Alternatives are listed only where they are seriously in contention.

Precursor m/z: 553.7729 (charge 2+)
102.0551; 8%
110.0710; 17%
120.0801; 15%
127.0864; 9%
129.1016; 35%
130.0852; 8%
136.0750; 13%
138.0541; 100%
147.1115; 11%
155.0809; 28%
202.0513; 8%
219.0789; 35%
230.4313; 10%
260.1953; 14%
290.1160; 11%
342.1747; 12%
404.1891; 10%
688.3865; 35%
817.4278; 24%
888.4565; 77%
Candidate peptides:
#1 AM(ox)AEGLEELK	0.99
Mods: oxidation on M2
Elemental formula: C46H79N11O18S
Calculated mass: 1105.5325 Da
Mass error: -1.2 ppm
Matched intensity: 60%
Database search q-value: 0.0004
Source protein: Succinate dehydrogenase flavoprotein subunit (VC_2089, Q9KQB1)
Species: Vibrio cholerae
Identified fragments:
- immonium E, 102.0551
- y1-H2O, 129.1016
- y1-NH3, 130.0852
- y1, 147.1115
- b2-CH4SO, 155.0809
- b2, 219.0789
- y2, 260.1953
- b3, 290.1160
- y6, 688.3865
- y7, 817.4278
- y8, 888.4565

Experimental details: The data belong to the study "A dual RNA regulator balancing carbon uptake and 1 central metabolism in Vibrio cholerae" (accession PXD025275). The sample derives from Vibrio cholerae O1 biovar El Tor str. N16961. Sample details: material: cell lysate immunoprecipitate; genotype: wild type with SPA-tagged vcdP over-expression plasmid; treatment: anti-FLAG pull-down; medium: LB; time: mid-log phase. Protease for the digest: trypsin. Instrument = Q Exactive Plus; fragmentation = HCD.